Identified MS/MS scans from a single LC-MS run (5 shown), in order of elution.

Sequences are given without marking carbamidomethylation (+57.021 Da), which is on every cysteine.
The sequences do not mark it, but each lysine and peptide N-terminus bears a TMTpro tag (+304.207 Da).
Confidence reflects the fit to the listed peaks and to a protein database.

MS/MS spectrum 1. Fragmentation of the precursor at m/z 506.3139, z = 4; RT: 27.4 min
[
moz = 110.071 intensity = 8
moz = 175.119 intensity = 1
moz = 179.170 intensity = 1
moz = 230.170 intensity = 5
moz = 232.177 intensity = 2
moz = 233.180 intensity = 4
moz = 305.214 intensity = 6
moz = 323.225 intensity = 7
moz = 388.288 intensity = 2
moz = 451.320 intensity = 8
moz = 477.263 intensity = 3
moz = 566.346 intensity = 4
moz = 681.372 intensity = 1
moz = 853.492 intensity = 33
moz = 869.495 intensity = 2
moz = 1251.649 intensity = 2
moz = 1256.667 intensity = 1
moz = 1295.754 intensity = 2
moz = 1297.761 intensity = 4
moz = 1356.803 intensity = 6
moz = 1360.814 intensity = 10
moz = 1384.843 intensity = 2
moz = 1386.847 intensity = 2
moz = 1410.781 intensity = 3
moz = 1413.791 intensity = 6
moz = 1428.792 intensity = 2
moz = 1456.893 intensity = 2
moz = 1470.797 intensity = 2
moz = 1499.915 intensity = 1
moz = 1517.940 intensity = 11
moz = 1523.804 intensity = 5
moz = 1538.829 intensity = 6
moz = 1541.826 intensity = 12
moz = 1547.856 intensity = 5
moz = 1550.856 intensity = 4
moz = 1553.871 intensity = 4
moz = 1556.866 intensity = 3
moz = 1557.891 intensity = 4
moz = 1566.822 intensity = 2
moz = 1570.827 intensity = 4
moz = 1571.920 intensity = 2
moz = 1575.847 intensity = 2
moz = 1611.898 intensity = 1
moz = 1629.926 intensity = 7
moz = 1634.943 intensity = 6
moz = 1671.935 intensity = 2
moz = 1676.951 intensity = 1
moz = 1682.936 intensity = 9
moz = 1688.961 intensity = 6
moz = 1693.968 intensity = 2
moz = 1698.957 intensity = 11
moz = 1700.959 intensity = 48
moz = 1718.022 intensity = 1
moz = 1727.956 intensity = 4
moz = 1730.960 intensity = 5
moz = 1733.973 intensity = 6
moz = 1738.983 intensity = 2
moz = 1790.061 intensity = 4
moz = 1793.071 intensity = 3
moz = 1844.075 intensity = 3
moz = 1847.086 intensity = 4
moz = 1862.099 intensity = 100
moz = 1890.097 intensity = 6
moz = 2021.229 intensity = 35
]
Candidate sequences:
- GDKKDDK (fairly confident, 90%)
Explained peaks:
[
moz = 110.071 intensity = 8 ion = ?
moz = 175.119 intensity = 1 ion = ?
moz = 179.170 intensity = 1 ion = ?
moz = 230.170 intensity = 5 ion = ?
moz = 232.177 intensity = 2 ion = ?
moz = 233.180 intensity = 4 ion = ?
moz = 305.214 intensity = 6 ion = intact tag
moz = 323.225 intensity = 7 ion = ?
moz = 388.288 intensity = 2 ion = ?
moz = 451.320 intensity = 8 ion = y1
moz = 477.263 intensity = 3 ion = b2
moz = 566.346 intensity = 4 ion = y2
moz = 681.372 intensity = 1 ion = y3
moz = 853.492 intensity = 33 ion = ?
moz = 869.495 intensity = 2 ion = ?
moz = 1251.649 intensity = 2 ion = ?
moz = 1256.667 intensity = 1 ion = ?
moz = 1295.754 intensity = 2 ion = ?
moz = 1297.761 intensity = 4 ion = ?
moz = 1356.803 intensity = 6 ion = ?
moz = 1360.814 intensity = 10 ion = ?
moz = 1384.843 intensity = 2 ion = ?
moz = 1386.847 intensity = 2 ion = ?
moz = 1410.781 intensity = 3 ion = ?
moz = 1413.791 intensity = 6 ion = ?
moz = 1428.792 intensity = 2 ion = ?
moz = 1456.893 intensity = 2 ion = b5
moz = 1470.797 intensity = 2 ion = ?
moz = 1499.915 intensity = 1 ion = ?
moz = 1517.940 intensity = 11 ion = ?
moz = 1523.804 intensity = 5 ion = ?
moz = 1538.829 intensity = 6 ion = ?
moz = 1541.826 intensity = 12 ion = ?
moz = 1547.856 intensity = 5 ion = ?
moz = 1550.856 intensity = 4 ion = ?
moz = 1553.871 intensity = 4 ion = ?
moz = 1556.866 intensity = 3 ion = ?
moz = 1557.891 intensity = 4 ion = ?
moz = 1566.822 intensity = 2 ion = ?
moz = 1570.827 intensity = 4 ion = ?
moz = 1571.920 intensity = 2 ion = b6
moz = 1575.847 intensity = 2 ion = ?
moz = 1611.898 intensity = 1 ion = ?
moz = 1629.926 intensity = 7 ion = ?
moz = 1634.943 intensity = 6 ion = ?
moz = 1671.935 intensity = 2 ion = ?
moz = 1676.951 intensity = 1 ion = ?
moz = 1682.936 intensity = 9 ion = ?
moz = 1688.961 intensity = 6 ion = ?
moz = 1693.968 intensity = 2 ion = ?
moz = 1698.957 intensity = 11 ion = ?
moz = 1700.959 intensity = 48 ion = ?
moz = 1718.022 intensity = 1 ion = ?
moz = 1727.956 intensity = 4 ion = ?
moz = 1730.960 intensity = 5 ion = ?
moz = 1733.973 intensity = 6 ion = ?
moz = 1738.983 intensity = 2 ion = ?
moz = 1790.061 intensity = 4 ion = ?
moz = 1793.071 intensity = 3 ion = ?
moz = 1844.075 intensity = 3 ion = ?
moz = 1847.086 intensity = 4 ion = ?
moz = 1862.099 intensity = 100 ion = ?
moz = 1890.097 intensity = 6 ion = ?
moz = 2021.229 intensity = 35 ion = ?
]

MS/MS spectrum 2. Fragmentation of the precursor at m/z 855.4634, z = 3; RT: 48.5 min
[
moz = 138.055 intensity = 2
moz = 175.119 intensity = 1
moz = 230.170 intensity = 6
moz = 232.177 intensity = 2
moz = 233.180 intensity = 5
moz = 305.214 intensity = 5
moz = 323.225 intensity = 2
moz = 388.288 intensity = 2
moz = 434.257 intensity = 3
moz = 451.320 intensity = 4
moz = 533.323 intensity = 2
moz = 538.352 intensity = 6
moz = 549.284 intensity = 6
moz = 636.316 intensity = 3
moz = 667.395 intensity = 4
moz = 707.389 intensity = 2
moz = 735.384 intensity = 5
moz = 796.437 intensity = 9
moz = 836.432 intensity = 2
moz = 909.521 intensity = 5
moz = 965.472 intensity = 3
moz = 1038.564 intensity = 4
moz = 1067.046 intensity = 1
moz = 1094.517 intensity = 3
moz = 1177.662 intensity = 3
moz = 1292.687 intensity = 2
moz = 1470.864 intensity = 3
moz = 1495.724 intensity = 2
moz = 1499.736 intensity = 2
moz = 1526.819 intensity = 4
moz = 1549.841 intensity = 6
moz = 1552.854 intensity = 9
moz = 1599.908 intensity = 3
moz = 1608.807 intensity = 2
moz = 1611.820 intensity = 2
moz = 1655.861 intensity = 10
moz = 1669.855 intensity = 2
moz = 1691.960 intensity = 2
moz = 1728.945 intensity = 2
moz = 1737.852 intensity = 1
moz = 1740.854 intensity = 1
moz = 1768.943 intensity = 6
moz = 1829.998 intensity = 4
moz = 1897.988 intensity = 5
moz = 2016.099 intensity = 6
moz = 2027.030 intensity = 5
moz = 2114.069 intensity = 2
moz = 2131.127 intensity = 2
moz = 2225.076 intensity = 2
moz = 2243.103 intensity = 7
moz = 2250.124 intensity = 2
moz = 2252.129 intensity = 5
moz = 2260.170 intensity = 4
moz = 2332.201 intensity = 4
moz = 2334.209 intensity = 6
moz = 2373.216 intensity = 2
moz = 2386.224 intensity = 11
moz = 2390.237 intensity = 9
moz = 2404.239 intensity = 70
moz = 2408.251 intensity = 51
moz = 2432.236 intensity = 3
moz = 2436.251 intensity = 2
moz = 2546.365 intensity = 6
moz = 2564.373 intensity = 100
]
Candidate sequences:
- EDSVTEEKEIEESK (confident, 99%)
Explained peaks:
[
moz = 138.055 intensity = 2 ion = ?
moz = 175.119 intensity = 1 ion = ?
moz = 230.170 intensity = 6 ion = ?
moz = 232.177 intensity = 2 ion = ?
moz = 233.180 intensity = 5 ion = ?
moz = 305.214 intensity = 5 ion = intact tag
moz = 323.225 intensity = 2 ion = ?
moz = 388.288 intensity = 2 ion = ?
moz = 434.257 intensity = 3 ion = b1
moz = 451.320 intensity = 4 ion = y1
moz = 533.323 intensity = 2 ion = ?
moz = 538.352 intensity = 6 ion = y2
moz = 549.284 intensity = 6 ion = b2
moz = 636.316 intensity = 3 ion = b3
moz = 667.395 intensity = 4 ion = y3
moz = 707.389 intensity = 2 ion = a4
moz = 735.384 intensity = 5 ion = b4
moz = 796.437 intensity = 9 ion = y4
moz = 836.432 intensity = 2 ion = b5
moz = 909.521 intensity = 5 ion = y5
moz = 965.472 intensity = 3 ion = b6
moz = 1038.564 intensity = 4 ion = y6
moz = 1067.046 intensity = 1 ion = ?
moz = 1094.517 intensity = 3 ion = b7
moz = 1177.662 intensity = 3 ion = ?
moz = 1292.687 intensity = 2 ion = ?
moz = 1470.864 intensity = 3 ion = y7
moz = 1495.724 intensity = 2 ion = ?
moz = 1499.736 intensity = 2 ion = ?
moz = 1526.819 intensity = 4 ion = b8
moz = 1549.841 intensity = 6 ion = ?
moz = 1552.854 intensity = 9 ion = ?
moz = 1599.908 intensity = 3 ion = y8
moz = 1608.807 intensity = 2 ion = ?
moz = 1611.820 intensity = 2 ion = ?
moz = 1655.861 intensity = 10 ion = b9
moz = 1669.855 intensity = 2 ion = ?
moz = 1691.960 intensity = 2 ion = ?
moz = 1728.945 intensity = 2 ion = y9
moz = 1737.852 intensity = 1 ion = ?
moz = 1740.854 intensity = 1 ion = ?
moz = 1768.943 intensity = 6 ion = b10
moz = 1829.998 intensity = 4 ion = y10
moz = 1897.988 intensity = 5 ion = b11
moz = 2016.099 intensity = 6 ion = y12
moz = 2027.030 intensity = 5 ion = b12
moz = 2114.069 intensity = 2 ion = b13
moz = 2131.127 intensity = 2 ion = y13
moz = 2225.076 intensity = 2 ion = ?
moz = 2243.103 intensity = 7 ion = ?
moz = 2250.124 intensity = 2 ion = ?
moz = 2252.129 intensity = 5 ion = ?
moz = 2260.170 intensity = 4 ion = ?
moz = 2332.201 intensity = 4 ion = ?
moz = 2334.209 intensity = 6 ion = ?
moz = 2373.216 intensity = 2 ion = ?
moz = 2386.224 intensity = 11 ion = ?
moz = 2390.237 intensity = 9 ion = ?
moz = 2404.239 intensity = 70 ion = ?
moz = 2408.251 intensity = 51 ion = ?
moz = 2432.236 intensity = 3 ion = ?
moz = 2436.251 intensity = 2 ion = ?
moz = 2546.365 intensity = 6 ion = ?
moz = 2564.373 intensity = 100 ion = p
]

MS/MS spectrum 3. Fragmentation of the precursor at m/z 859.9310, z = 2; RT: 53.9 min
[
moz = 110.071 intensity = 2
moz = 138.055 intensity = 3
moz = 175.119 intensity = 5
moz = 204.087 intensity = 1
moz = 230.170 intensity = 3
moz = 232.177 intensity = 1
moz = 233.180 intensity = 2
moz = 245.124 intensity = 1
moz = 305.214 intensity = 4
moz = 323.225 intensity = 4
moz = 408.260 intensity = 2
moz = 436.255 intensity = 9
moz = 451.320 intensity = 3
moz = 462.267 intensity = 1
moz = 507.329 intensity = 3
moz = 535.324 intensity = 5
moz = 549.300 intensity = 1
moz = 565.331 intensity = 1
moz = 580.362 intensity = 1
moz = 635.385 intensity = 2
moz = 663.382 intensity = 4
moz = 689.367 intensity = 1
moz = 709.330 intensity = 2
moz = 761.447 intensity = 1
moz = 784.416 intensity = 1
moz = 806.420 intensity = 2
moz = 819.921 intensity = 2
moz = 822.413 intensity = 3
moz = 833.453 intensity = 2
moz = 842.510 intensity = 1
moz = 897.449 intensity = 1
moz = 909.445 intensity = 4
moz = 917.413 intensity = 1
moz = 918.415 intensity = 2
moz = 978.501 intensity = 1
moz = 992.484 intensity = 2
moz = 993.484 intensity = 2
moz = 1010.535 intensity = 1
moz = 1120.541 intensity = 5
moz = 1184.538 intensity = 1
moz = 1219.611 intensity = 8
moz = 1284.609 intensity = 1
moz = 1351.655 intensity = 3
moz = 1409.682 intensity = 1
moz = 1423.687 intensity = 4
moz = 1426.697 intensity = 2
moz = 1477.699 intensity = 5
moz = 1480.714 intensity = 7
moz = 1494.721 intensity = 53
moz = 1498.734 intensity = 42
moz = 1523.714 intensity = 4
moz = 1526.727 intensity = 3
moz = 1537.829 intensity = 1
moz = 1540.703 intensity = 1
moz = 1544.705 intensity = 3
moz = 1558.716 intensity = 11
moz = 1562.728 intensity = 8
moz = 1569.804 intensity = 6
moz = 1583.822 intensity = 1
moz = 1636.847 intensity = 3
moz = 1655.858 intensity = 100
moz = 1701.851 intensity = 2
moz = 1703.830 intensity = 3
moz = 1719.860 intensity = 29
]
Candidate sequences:
- MVQM(+15.99)SICSSLSR (fairly confident, 90%)
Explained peaks:
[
moz = 110.071 intensity = 2 ion = ?
moz = 138.055 intensity = 3 ion = ?
moz = 175.119 intensity = 5 ion = y1
moz = 204.087 intensity = 1 ion = ?
moz = 230.170 intensity = 3 ion = ?
moz = 232.177 intensity = 1 ion = ?
moz = 233.180 intensity = 2 ion = ?
moz = 245.124 intensity = 1 ion = y2-NH3
moz = 305.214 intensity = 4 ion = intact tag
moz = 323.225 intensity = 4 ion = ?
moz = 408.260 intensity = 2 ion = a1
moz = 436.255 intensity = 9 ion = b1
moz = 451.320 intensity = 3 ion = ?
moz = 462.267 intensity = 1 ion = y4
moz = 507.329 intensity = 3 ion = a2
moz = 535.324 intensity = 5 ion = b2
moz = 549.300 intensity = 1 ion = y5
moz = 565.331 intensity = 1 ion = ?
moz = 580.362 intensity = 1 ion = ?
moz = 635.385 intensity = 2 ion = a3
moz = 663.382 intensity = 4 ion = b3
moz = 689.367 intensity = 1 ion = ?
moz = 709.330 intensity = 2 ion = y6
moz = 761.447 intensity = 1 ion = ?
moz = 784.416 intensity = 1 ion = ?
moz = 806.420 intensity = 2 ion = ?
moz = 819.921 intensity = 2 ion = ?
moz = 822.413 intensity = 3 ion = y7
moz = 833.453 intensity = 2 ion = b5-CH4SO
moz = 842.510 intensity = 1 ion = ?
moz = 897.449 intensity = 1 ion = b5
moz = 909.445 intensity = 4 ion = y8
moz = 917.413 intensity = 1 ion = ?
moz = 918.415 intensity = 2 ion = ?
moz = 978.501 intensity = 1 ion = ?
moz = 992.484 intensity = 2 ion = y9-CH4SO
moz = 993.484 intensity = 2 ion = y9-CH4SO isotope
moz = 1010.535 intensity = 1 ion = b6
moz = 1120.541 intensity = 5 ion = y10-CH4SO
moz = 1184.538 intensity = 1 ion = y10
moz = 1219.611 intensity = 8 ion = y11-CH4SO
moz = 1284.609 intensity = 1 ion = ?
moz = 1351.655 intensity = 3 ion = ?
moz = 1409.682 intensity = 1 ion = ?
moz = 1423.687 intensity = 4 ion = ?
moz = 1426.697 intensity = 2 ion = ?
moz = 1477.699 intensity = 5 ion = ?
moz = 1480.714 intensity = 7 ion = ?
moz = 1494.721 intensity = 53 ion = ?
moz = 1498.734 intensity = 42 ion = ?
moz = 1523.714 intensity = 4 ion = ?
moz = 1526.727 intensity = 3 ion = b11-H2O
moz = 1537.829 intensity = 1 ion = ?
moz = 1540.703 intensity = 1 ion = ?
moz = 1544.705 intensity = 3 ion = ?
moz = 1558.716 intensity = 11 ion = ?
moz = 1562.728 intensity = 8 ion = ?
moz = 1569.804 intensity = 6 ion = ?
moz = 1583.822 intensity = 1 ion = ?
moz = 1636.847 intensity = 3 ion = ?
moz = 1655.858 intensity = 100 ion = ?
moz = 1701.851 intensity = 2 ion = ?
moz = 1703.830 intensity = 3 ion = ?
moz = 1719.860 intensity = 29 ion = ?
]

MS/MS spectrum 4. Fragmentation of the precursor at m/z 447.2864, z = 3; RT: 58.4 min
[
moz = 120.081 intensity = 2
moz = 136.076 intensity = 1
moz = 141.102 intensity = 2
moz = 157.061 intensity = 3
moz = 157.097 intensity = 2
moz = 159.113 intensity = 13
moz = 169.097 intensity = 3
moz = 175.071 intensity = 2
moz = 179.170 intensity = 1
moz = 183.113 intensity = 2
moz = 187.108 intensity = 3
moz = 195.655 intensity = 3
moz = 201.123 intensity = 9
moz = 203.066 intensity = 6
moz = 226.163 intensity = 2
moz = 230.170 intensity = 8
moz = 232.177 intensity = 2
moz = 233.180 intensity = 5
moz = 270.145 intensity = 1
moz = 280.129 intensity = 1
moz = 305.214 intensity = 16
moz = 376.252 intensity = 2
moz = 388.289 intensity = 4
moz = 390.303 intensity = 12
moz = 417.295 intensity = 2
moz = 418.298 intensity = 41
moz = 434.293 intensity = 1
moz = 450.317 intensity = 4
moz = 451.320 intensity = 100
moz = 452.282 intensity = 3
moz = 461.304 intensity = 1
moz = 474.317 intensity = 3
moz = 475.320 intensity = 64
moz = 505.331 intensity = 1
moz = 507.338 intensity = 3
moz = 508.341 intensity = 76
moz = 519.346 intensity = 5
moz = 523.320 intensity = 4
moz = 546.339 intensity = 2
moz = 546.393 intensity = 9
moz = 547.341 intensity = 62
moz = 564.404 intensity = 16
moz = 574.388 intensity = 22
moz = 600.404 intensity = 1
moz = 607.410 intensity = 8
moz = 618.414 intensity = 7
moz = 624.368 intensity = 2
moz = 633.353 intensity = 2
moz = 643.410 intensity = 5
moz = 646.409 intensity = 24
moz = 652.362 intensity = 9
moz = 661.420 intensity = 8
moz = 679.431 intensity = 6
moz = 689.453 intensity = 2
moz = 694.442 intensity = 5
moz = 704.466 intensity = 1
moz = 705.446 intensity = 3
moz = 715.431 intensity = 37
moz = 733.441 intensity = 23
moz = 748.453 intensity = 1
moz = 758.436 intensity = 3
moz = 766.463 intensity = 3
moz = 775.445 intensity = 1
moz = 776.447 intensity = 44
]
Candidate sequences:
- IGVSDIK (confident, 99%)
Explained peaks:
[
moz = 120.081 intensity = 2 ion = ?
moz = 136.076 intensity = 1 ion = ?
moz = 141.102 intensity = 2 ion = ?
moz = 157.061 intensity = 3 ion = ?
moz = 157.097 intensity = 2 ion = int GV
moz = 159.113 intensity = 13 ion = int VS-CO
moz = 169.097 intensity = 3 ion = int VS-H2O
moz = 175.071 intensity = 2 ion = int SD-CO
moz = 179.170 intensity = 1 ion = ?
moz = 183.113 intensity = 2 ion = ?
moz = 187.108 intensity = 3 ion = int VS
moz = 195.655 intensity = 3 ion = ?
moz = 201.123 intensity = 9 ion = ?
moz = 203.066 intensity = 6 ion = int SD
moz = 226.163 intensity = 2 ion = y1²⁺
moz = 230.170 intensity = 8 ion = ?
moz = 232.177 intensity = 2 ion = ?
moz = 233.180 intensity = 5 ion = ?
moz = 270.145 intensity = 1 ion = ?
moz = 280.129 intensity = 1 ion = ?
moz = 305.214 intensity = 16 ion = intact tag
moz = 376.252 intensity = 2 ion = ?
moz = 388.289 intensity = 4 ion = ?
moz = 390.303 intensity = 12 ion = a1
moz = 417.295 intensity = 2 ion = ?
moz = 418.298 intensity = 41 ion = b1
moz = 434.293 intensity = 1 ion = y1-NH3
moz = 450.317 intensity = 4 ion = ?
moz = 451.320 intensity = 100 ion = y1
moz = 452.282 intensity = 3 ion = ?
moz = 461.304 intensity = 1 ion = ?
moz = 474.317 intensity = 3 ion = ?
moz = 475.320 intensity = 64 ion = b2
moz = 505.331 intensity = 1 ion = ?
moz = 507.338 intensity = 3 ion = ?
moz = 508.341 intensity = 76 ion = ?
moz = 519.346 intensity = 5 ion = ?
moz = 523.320 intensity = 4 ion = ?
moz = 546.339 intensity = 2 ion = ?
moz = 546.393 intensity = 9 ion = a3
moz = 547.341 intensity = 62 ion = ?
moz = 564.404 intensity = 16 ion = y2
moz = 574.388 intensity = 22 ion = b3
moz = 600.404 intensity = 1 ion = ?
moz = 607.410 intensity = 8 ion = ?
moz = 618.414 intensity = 7 ion = ?
moz = 624.368 intensity = 2 ion = ?
moz = 633.353 intensity = 2 ion = ?
moz = 643.410 intensity = 5 ion = b4-H2O
moz = 646.409 intensity = 24 ion = ?
moz = 652.362 intensity = 9 ion = ?
moz = 661.420 intensity = 8 ion = b4
moz = 679.431 intensity = 6 ion = y3
moz = 689.453 intensity = 2 ion = ?
moz = 694.442 intensity = 5 ion = ?
moz = 704.466 intensity = 1 ion = ?
moz = 705.446 intensity = 3 ion = ?
moz = 715.431 intensity = 37 ion = ?
moz = 733.441 intensity = 23 ion = ?
moz = 748.453 intensity = 1 ion = y4-H2O
moz = 758.436 intensity = 3 ion = b5-H2O
moz = 766.463 intensity = 3 ion = y4
moz = 775.445 intensity = 1 ion = ?
moz = 776.447 intensity = 44 ion = b5
]

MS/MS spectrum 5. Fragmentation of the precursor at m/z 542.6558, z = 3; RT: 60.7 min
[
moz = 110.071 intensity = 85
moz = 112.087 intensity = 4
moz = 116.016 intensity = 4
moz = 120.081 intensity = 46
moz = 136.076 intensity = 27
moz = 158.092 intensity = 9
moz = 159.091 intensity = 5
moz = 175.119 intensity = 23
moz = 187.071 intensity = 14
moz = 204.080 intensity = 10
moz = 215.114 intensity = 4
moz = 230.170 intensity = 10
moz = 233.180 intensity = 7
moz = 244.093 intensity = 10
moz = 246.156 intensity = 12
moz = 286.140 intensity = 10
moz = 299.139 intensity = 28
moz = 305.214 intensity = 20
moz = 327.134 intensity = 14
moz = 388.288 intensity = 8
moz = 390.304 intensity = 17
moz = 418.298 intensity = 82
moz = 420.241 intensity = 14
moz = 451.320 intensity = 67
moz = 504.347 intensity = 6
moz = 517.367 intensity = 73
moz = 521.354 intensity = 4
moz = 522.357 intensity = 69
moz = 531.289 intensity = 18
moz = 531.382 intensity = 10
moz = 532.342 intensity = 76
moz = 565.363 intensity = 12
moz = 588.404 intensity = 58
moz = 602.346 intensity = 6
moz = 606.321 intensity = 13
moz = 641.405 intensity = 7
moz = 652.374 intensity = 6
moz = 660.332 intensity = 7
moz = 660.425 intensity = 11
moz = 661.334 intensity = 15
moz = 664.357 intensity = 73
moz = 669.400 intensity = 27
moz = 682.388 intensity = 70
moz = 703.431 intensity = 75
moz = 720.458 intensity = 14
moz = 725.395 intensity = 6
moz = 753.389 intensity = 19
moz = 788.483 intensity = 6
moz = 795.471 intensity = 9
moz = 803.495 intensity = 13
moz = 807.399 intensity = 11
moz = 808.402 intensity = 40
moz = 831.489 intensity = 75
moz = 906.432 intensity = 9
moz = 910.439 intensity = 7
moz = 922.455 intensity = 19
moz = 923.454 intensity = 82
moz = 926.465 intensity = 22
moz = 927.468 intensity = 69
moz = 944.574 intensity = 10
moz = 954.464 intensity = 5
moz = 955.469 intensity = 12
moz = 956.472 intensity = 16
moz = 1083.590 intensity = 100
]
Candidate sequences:
- IVADQLCAK (confident, 99%)
Explained peaks:
[
moz = 110.071 intensity = 85 ion = ?
moz = 112.087 intensity = 4 ion = ?
moz = 116.016 intensity = 4 ion = ?
moz = 120.081 intensity = 46 ion = ?
moz = 136.076 intensity = 27 ion = ?
moz = 158.092 intensity = 9 ion = ?
moz = 159.091 intensity = 5 ion = ?
moz = 175.119 intensity = 23 ion = ?
moz = 187.071 intensity = 14 ion = ?
moz = 204.080 intensity = 10 ion = ?
moz = 215.114 intensity = 4 ion = ?
moz = 230.170 intensity = 10 ion = ?
moz = 233.180 intensity = 7 ion = ?
moz = 244.093 intensity = 10 ion = ?
moz = 246.156 intensity = 12 ion = ?
moz = 286.140 intensity = 10 ion = int VAD
moz = 299.139 intensity = 28 ion = ?
moz = 305.214 intensity = 20 ion = intact tag
moz = 327.134 intensity = 14 ion = ?
moz = 388.288 intensity = 8 ion = ?
moz = 390.304 intensity = 17 ion = a1
moz = 418.298 intensity = 82 ion = b1
moz = 420.241 intensity = 14 ion = ?
moz = 451.320 intensity = 67 ion = y1
moz = 504.347 intensity = 6 ion = y2-H2O
moz = 517.367 intensity = 73 ion = b2
moz = 521.354 intensity = 4 ion = ?
moz = 522.357 intensity = 69 ion = y2
moz = 531.289 intensity = 18 ion = ?
moz = 531.382 intensity = 10 ion = ?
moz = 532.342 intensity = 76 ion = ?
moz = 565.363 intensity = 12 ion = ?
moz = 588.404 intensity = 58 ion = b3
moz = 602.346 intensity = 6 ion = ?
moz = 606.321 intensity = 13 ion = ?
moz = 641.405 intensity = 7 ion = ?
moz = 652.374 intensity = 6 ion = ?
moz = 660.332 intensity = 7 ion = ?
moz = 660.425 intensity = 11 ion = ?
moz = 661.334 intensity = 15 ion = ?
moz = 664.357 intensity = 73 ion = ?
moz = 669.400 intensity = 27 ion = ?
moz = 682.388 intensity = 70 ion = y3
moz = 703.431 intensity = 75 ion = b4
moz = 720.458 intensity = 14 ion = ?
moz = 725.395 intensity = 6 ion = ?
moz = 753.389 intensity = 19 ion = ?
moz = 788.483 intensity = 6 ion = ?
moz = 795.471 intensity = 9 ion = y4
moz = 803.495 intensity = 13 ion = a5
moz = 807.399 intensity = 11 ion = ?
moz = 808.402 intensity = 40 ion = ?
moz = 831.489 intensity = 75 ion = b5
moz = 906.432 intensity = 9 ion = ?
moz = 910.439 intensity = 7 ion = ?
moz = 922.455 intensity = 19 ion = ?
moz = 923.454 intensity = 82 ion = ?
moz = 926.465 intensity = 22 ion = ?
moz = 927.468 intensity = 69 ion = ?
moz = 944.574 intensity = 10 ion = b6
moz = 954.464 intensity = 5 ion = ?
moz = 955.469 intensity = 12 ion = ?
moz = 956.472 intensity = 16 ion = ?
moz = 1083.590 intensity = 100 ion = ?
]
Probable second peptide in the scan: LNHFFEGVEAR (3+, m/z 541.62): 175.119 -> y1, 246.156 -> y2, 531.289 -> y5, 532.342 -> b2, 660.332 -> y6, 669.400 -> b3, 807.399 -> y7, 954.464 -> y8

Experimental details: The specimen is from Rattus norvegicus. Young adult (8 weeks) and aged (70 weeks) rats received ethanol or water by gavage every other day ten times, then were tested for spatial memory and behavioral flexibility. Hippocampal proteomes and phosphoproteomes were compared between ethanol- and water-treated rats within each age group using TMTpro multiplexing, with one plex per age group fractionated into many runs. Recorded for this sample: material: hippocampus; time: aged (70 weeks old at start); tmt mix: ethanol gavage and water gavage rats; fraction: 8. The protein sample was treated with trypsin for digestion. Spectra from Q Exactive HF.